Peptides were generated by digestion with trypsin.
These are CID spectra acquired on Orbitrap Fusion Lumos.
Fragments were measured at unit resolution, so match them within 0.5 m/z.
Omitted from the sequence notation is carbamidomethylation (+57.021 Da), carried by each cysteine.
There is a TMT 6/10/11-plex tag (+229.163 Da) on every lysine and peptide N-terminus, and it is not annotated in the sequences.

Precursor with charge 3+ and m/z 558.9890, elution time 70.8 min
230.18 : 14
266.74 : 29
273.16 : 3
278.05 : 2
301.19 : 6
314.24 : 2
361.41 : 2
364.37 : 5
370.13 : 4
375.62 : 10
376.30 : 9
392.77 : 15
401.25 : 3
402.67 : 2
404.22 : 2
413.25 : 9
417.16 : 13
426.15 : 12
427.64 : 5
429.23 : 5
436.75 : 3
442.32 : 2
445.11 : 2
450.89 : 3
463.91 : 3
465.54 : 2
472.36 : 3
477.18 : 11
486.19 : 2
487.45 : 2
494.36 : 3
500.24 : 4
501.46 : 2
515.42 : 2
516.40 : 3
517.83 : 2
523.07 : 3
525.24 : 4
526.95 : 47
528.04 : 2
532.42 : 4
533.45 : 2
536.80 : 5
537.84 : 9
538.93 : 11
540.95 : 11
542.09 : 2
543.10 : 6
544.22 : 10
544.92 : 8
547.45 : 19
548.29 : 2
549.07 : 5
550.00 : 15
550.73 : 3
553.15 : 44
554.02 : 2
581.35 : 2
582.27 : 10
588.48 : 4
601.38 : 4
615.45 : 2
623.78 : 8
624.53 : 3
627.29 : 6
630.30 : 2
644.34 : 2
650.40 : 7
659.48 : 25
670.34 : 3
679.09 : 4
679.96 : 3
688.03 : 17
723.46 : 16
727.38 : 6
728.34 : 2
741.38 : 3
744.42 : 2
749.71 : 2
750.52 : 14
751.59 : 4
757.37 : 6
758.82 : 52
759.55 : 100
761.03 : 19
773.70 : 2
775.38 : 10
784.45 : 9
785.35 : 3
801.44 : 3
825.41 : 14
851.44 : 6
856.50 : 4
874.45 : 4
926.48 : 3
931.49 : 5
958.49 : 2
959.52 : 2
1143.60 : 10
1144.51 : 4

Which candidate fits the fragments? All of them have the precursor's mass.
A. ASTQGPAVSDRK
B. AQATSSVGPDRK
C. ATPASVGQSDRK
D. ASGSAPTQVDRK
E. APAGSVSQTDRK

AQATSSVGPDRK (B).

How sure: 0.99
Peak labels: 376.30 -> y1+; 532.42 -> y2+; 266.74 -> y2++; 801.44 -> y5+; 450.89 -> y6++; 494.36 -> y7++; 537.84 -> y8++; 588.48 -> y9++; 392.77 -> y9+++; 623.78 -> y10++; 688.03 -> y11++; 301.19 -> b1+; 429.23 -> b2+; 500.24 -> b3+; 601.38 -> b4+; 775.38 -> b6+; 874.45 -> b7+; 931.49 -> b8+; 1143.60 -> b10+; 650.40 -> b11++; 784.45 -> y5-NH3+; 670.34 -> b5-H2O+; 273.16 -> a1+; 472.36 -> a3+; 553.15 -> prec-H2O+++; 785.35 -> y5-NH3+ isotope; 1144.51 -> b10+ isotope